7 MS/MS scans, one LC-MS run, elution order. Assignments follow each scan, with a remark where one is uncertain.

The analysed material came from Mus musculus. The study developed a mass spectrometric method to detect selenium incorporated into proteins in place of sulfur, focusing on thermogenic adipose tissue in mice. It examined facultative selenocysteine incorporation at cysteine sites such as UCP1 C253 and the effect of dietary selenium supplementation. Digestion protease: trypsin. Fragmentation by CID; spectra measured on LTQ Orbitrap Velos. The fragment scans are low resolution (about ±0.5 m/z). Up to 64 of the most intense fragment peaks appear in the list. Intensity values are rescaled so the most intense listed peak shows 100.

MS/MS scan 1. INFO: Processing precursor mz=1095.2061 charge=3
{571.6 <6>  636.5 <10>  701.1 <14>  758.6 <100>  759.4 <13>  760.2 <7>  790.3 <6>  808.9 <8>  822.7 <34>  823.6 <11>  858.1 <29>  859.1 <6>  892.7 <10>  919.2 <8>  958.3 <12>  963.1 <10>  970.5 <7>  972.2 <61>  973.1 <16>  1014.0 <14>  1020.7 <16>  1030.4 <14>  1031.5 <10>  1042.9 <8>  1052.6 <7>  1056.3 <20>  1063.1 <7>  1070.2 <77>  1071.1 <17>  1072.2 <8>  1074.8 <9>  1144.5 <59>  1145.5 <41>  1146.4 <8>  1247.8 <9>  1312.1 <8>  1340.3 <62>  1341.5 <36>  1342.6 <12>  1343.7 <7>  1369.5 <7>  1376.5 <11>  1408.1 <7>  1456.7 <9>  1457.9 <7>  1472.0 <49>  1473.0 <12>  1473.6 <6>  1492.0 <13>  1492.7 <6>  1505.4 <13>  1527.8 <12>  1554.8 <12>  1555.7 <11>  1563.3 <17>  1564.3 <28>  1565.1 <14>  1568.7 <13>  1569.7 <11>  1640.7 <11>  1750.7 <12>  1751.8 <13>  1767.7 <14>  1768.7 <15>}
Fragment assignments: 790.3 [y6], 919.2 [y7], 1144.5 [y9], 1340.3 [y11], 1568.7 [y12], 1767.7 [y14], 1369.5 [y21++], 1492.0 [y24++], 636.5 [b9++], 701.1 [b10++], 758.6 [b11++], 822.7 [b12++], 858.1 [b13++], 972.2 [b14++], 1020.7 [b15++], 1070.2 [b16++], 1376.5 [b21++], 1505.4 [b23++], 1554.8 [b24++], 1030.4 [y8-NH3], 1750.7 [y14-NH3], 963.1 [b14-H2O++], 1031.5 [y8-NH3 13C], 1145.5 [y9 13C], 1341.5 [y11 13C], 1569.7 [y12 13C], 1751.8 [y14-NH3 13C], 1768.7 [y14 13C]
Leading candidate: [TMT6plex]-AASSPAK[TMT6plex]AEEDQAC[Nethylmaleimide]PVPQEEEEEVR via the M+1 peak [0.85]; alternatively [TMT6plex]-AASSPAK[TMT6plex]AEEDQAC[Nethylmaleimide]PVPQ[Deamidated]EEEEEVR [0.15]

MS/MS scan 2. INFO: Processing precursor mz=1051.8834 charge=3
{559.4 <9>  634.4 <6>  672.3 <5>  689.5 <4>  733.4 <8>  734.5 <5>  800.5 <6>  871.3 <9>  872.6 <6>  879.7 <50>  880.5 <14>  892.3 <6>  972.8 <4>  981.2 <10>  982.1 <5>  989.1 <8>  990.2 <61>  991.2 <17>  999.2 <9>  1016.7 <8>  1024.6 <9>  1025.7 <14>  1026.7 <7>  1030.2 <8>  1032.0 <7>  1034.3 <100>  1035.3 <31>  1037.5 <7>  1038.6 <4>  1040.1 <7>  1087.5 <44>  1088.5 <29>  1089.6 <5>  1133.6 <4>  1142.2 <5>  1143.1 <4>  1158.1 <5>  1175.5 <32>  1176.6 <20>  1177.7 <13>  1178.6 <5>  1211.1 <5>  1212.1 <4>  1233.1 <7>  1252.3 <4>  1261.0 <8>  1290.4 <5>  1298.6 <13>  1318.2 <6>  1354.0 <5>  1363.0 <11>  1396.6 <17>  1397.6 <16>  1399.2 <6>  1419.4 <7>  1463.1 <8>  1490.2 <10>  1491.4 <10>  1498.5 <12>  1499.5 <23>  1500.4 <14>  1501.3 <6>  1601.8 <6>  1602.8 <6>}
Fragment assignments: 634.4 [y4], 733.4 [y5], 1175.5 [y8], 1601.8 [y12], 879.7 [y13++], 1034.3 [y16++], 1142.2 [y18++], 1298.6 [y21++], 1363.0 [y22++], 1419.4 [y23++], 559.4 [b3], 672.3 [b4], 800.5 [b5], 871.3 [b6], 1087.5 [b8], 1396.6 [b11], 990.2 [b16++], 1211.1 [b19++], 1261.0 [b20++], 981.2 [b16-H2O++], 734.5 [y5 13C], 1088.5 [b8 13C], 1176.6 [y8 13C], 1397.6 [b11 13C], 1602.8 [y12 13C]
Leading candidate: [TMT6plex]-SIELQATDGHDRPLTDC[Nethylmaleimide]TIVNSGK[TMT6plex] [0.99]

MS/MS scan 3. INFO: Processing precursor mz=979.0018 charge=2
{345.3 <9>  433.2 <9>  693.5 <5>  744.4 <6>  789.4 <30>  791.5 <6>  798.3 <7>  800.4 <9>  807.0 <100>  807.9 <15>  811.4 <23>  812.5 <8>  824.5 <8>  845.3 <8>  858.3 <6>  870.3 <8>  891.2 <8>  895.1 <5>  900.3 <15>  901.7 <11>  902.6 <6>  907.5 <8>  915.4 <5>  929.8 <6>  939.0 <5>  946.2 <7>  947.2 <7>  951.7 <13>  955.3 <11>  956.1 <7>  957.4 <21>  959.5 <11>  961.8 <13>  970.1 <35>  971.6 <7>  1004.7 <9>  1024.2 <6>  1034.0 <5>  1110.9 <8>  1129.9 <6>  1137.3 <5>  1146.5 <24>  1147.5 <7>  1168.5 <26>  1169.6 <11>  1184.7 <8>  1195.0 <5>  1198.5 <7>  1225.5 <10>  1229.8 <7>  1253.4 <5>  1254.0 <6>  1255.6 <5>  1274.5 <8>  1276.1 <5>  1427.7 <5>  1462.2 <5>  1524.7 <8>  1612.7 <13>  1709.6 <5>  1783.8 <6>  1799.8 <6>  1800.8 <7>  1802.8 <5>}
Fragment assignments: 433.2 [y2], 789.4 [y5], 1225.5 [y8], 1427.7 [y10], 1612.7 [y12], 807.0 [y12++], 345.3 [b1], 845.3 [b6], 1168.5 [b8], 1524.7 [b11], 970.1 [prec-H2O++], 1169.6 [b8 13C]
Leading candidate: [TMT6plex]-DGQAMLWDLNEGK[TMT6plex] with a sodium ion in place of a proton (+21.982 Da); the site is not settled [0.90]

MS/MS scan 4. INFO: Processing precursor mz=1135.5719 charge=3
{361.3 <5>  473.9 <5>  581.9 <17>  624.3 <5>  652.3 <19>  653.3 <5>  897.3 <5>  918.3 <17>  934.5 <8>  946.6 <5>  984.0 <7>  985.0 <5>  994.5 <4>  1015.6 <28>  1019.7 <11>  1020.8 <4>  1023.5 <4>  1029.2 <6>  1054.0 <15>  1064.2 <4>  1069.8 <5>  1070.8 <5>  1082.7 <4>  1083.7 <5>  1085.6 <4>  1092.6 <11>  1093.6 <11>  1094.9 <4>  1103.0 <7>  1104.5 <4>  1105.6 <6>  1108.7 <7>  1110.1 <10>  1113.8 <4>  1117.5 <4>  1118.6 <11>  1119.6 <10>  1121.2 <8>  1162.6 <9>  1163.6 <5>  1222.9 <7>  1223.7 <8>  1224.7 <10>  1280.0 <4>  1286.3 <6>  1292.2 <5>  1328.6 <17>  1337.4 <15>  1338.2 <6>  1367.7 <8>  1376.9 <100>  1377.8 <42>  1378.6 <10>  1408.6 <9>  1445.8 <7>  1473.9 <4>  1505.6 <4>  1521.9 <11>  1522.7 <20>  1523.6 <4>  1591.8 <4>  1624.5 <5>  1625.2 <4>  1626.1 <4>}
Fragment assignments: 946.6 [y6], 473.9 [y6++], 1162.6 [y8], 581.9 [y8++], 1505.6 [y10], 1110.1 [y17++], 1280.0 [y20++], 1328.6 [y21++], 1376.9 [y22++], 918.3 [y22+++], 1473.9 [y24++], 1522.7 [y25++], 1015.6 [y25+++], 361.3 [b1], 652.3 [b4], 1064.2 [b17++], 1408.6 [b21++], 653.3 [b4 13C], 1163.6 [y8 13C]
Leading candidate: [TMT6plex]-MPGHPPLPEIPSEMGVC[Nethylmaleimide]DSEK[TMT6plex]PESTR via the M+1 peak [0.99]

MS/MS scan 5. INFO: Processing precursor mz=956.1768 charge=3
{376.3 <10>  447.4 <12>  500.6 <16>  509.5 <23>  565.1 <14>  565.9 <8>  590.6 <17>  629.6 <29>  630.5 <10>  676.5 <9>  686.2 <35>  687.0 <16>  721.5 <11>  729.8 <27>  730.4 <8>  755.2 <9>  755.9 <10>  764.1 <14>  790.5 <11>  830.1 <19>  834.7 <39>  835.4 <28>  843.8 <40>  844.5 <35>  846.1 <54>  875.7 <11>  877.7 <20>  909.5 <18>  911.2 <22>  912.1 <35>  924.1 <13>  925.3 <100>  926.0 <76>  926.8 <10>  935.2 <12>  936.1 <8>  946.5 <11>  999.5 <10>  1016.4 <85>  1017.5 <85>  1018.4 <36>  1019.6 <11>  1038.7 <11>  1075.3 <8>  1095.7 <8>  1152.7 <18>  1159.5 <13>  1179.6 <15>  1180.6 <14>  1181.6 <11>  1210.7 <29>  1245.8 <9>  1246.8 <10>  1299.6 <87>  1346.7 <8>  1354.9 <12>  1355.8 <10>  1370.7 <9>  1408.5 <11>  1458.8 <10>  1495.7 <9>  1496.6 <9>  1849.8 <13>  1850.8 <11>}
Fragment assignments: 376.3 [y1], 447.4 [y2], 676.5 [y4], 509.5 [y7++], 1408.5 [y9], 1495.7 [y10], 500.6 [b5++], 565.1 [b6++], 629.6 [b7++], 1370.7 [b8], 686.2 [b8++], 729.8 [b9++], 843.8 [b10++], 925.3 [b11++], 1152.7 [b15++], 1245.8 [b17++], 1849.8 [y13-NH3], 834.7 [b10-H2O++], 999.5 [y7-H2O or b5], 1095.7 [b14++ or y16-H2O++], 1496.6 [y10 13C], 1850.8 [y13-NH3 13C]
Leading candidate: [TMT6plex]-AK[TMT6plex]EVLEEISC[Nethylmaleimide]YPEN[Deamidated]NDAK[TMT6plex] via the M+1 peak [0.40]; alternatively [TMT6plex]-AK[TMT6plex]EVLEEISC[Nethylmaleimide]YPENNDAK[TMT6plex] via the M+2 peak [0.40]

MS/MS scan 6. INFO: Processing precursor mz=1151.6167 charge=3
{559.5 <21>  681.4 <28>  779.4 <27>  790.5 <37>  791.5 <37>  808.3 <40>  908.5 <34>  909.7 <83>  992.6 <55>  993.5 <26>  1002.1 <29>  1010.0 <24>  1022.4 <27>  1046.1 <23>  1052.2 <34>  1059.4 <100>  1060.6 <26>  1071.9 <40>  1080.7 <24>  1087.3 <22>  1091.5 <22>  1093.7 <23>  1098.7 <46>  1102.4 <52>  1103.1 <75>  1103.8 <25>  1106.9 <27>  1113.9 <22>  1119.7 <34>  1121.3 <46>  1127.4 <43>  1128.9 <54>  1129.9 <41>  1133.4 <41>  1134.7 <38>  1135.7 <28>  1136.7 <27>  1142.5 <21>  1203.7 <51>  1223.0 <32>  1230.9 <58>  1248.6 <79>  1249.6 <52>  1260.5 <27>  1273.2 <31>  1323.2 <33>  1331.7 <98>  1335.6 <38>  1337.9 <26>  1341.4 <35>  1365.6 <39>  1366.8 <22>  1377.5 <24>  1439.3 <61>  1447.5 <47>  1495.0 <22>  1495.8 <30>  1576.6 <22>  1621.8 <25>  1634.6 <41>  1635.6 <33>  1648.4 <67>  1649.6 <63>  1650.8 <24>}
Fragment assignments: 790.5 [y5], 992.6 [y7], 909.7 [y12++], 1059.4 [y15++], 1103.1 [y16++], 1273.2 [y19++], 1447.5 [y22++], 1576.6 [y24++], 779.4 [b5], 908.5 [b6], 1022.4 [b7], 1248.6 [b9], 1335.6 [b10], 1634.6 [b13], 1052.2 [b17++], 1230.9 [b18++], 1331.7 [b20++], 1093.7 [y16-H2O++], 559.5 [b3 or y3-NH3], 993.5 [y7 13C], 1249.6 [b9 13C], 1635.6 [b13 13C]
Leading candidate: [TMT6plex]-AEEGYENLLSPSDM[Oxidation]AHIK[TMT6plex]SDTLISK[TMT6plex] via the M+1 peak [0.85]; alternatively [TMT6plex]-AEEGYEN[Deamidated]LLSPSDM[Oxidation]AHIK[TMT6plex]SDTLISK[TMT6plex] [0.10]

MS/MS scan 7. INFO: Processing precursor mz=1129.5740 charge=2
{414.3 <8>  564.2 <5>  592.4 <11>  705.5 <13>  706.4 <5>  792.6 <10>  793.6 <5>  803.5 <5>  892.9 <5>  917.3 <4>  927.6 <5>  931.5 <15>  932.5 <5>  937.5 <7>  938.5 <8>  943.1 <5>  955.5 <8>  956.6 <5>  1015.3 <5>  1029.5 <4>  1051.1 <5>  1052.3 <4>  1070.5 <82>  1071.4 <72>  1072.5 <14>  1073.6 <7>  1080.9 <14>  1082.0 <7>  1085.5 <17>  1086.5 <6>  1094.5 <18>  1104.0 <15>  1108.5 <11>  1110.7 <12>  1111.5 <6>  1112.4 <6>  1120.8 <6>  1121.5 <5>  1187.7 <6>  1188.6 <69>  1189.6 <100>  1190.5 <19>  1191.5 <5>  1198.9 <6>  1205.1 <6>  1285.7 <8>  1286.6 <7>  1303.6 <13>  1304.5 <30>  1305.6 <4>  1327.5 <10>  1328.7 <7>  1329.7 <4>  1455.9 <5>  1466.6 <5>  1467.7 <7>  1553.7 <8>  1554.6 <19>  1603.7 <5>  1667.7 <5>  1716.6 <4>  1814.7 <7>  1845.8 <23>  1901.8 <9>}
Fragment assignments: 414.3 [y4], 803.5 [y7], 931.5 [y8], 1188.6 [y11], 1303.6 [y12], 1466.6 [y13], 1553.7 [y14], 592.4 [b3], 705.5 [b4], 792.6 [b5], 955.5 [b6], 1070.5 [b7], 1327.5 [b10], 1455.9 [b11], 1085.5 [b17++], 1285.7 [y12-H2O], 937.5 [b6-H2O], 938.5 [b6-NH3], 1110.7 [b8-NH3], 564.2 [a3], 927.6 [a6], 706.4 [b4 13C], 793.6 [b5 13C], 932.5 [y8 13C], 956.6 [b6 13C], 1111.5 [b8-NH3 13C], 1328.7 [b10 13C]
Leading candidate: [TMT6plex]-QSFLSYN[Deamidated]GAEQFLEPARA [0.99]